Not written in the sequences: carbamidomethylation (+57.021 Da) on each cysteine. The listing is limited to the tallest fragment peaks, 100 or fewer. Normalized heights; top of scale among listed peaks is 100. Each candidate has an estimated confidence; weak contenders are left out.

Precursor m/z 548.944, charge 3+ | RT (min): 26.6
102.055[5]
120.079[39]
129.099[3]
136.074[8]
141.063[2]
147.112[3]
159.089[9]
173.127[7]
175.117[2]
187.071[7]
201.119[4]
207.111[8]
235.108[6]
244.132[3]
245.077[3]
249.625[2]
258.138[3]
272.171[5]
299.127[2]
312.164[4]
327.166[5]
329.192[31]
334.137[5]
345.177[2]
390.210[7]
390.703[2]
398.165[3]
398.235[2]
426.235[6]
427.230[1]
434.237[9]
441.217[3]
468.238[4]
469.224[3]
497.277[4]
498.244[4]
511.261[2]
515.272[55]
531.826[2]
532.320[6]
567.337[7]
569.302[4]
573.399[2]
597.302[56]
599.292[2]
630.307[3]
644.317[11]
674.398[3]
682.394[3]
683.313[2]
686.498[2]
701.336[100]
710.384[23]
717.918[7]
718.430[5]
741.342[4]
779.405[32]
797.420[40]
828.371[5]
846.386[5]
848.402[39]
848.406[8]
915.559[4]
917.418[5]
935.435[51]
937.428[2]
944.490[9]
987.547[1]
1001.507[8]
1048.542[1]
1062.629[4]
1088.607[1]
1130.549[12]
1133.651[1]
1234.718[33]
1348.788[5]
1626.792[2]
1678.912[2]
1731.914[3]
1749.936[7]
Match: KAAYYISFGEWGPR
Probability: 99%
Modifications: none
Molecular formula: C79H109N19O20
Explained intensity: 71%
Backbone bonds with an ion: 10 of 13
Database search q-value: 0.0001
Neutral mass: 1643.810 Da
Fragment assignments: 701.336 y6 | 597.302 b5 | 515.272 y4 | 935.435 y8 | 797.420 b7 | 120.079 F immonium | 779.405 b7-H2O | 329.192 y3 | 710.384 b6 | 1130.549 b10 | 644.317 y5 | 434.237 b4 | 944.490 b8 | 159.089 W immonium | 207.111 int AY-CO | 136.074 Y immonium | 1001.507 b9 | 848.406 y7 | 187.071 int GE | 390.210 b7-H2O++ | 235.108 int AY | 917.418 y8-H2O | 102.055 E immonium | 334.137 int FGE | 272.171 y2 | 498.244 y4-NH3 | 312.164 y3-NH3 | 682.394 a6 | 258.138 y4++ | 175.117 y1 | 249.625 y4-NH3++ | 390.703 b7-NH3++

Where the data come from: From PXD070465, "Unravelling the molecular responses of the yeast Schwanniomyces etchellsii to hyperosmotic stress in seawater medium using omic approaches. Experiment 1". Sample conditions: organism: Schwanniomyces etchellsii; strain: CECT 11406; material: yeast cells. Proteins were cut into peptides with trypsin. Source instrument: TripleTOF 6600+.